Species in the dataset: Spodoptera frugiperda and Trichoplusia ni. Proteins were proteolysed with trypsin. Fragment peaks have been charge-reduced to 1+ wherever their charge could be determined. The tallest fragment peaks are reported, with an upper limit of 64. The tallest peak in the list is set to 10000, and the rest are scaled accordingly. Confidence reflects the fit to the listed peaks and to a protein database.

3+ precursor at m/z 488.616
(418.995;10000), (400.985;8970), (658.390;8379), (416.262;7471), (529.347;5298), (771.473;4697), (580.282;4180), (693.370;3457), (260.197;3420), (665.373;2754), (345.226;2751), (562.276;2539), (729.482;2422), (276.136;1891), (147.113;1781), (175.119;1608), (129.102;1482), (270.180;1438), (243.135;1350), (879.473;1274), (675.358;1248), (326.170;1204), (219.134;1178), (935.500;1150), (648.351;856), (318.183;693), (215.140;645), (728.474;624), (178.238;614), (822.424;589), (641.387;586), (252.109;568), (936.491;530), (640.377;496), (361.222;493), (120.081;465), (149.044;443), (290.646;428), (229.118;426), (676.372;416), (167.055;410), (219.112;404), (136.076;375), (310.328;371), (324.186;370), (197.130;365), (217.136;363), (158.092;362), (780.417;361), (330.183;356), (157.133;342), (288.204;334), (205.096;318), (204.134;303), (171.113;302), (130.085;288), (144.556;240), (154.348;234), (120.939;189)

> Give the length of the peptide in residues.
Length: 13 residues.

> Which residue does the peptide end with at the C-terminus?
R, that is, arginine.

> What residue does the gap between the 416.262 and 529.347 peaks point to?
The gap comes to 113.085. The residue that fits is leucine or isoleucine (L/I), residue mass 113.084.

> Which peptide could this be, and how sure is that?
1. LNHNTIIEIAGLR (0.99)

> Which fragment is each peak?
175.12 y_1 +R
288.20 y_2 +L
345.23 y_3 +G
416.26 y_4 +A
529.35 y_5 +I
658.39 y_6 +E
771.47 y_7 +I
580.28 b_5
290.65 b_5^2
693.37 b_6 +I
935.50 b_8 +IE
158.09 y_1-NH3
640.38 y_6-H2O
562.28 b_5-H2O
675.36 b_6-H2O
665.37 a_6
171.11 internal GL
197.13 internal TI-H2O
215.14 internal TI
243.14 internal IE
252.11 internal NH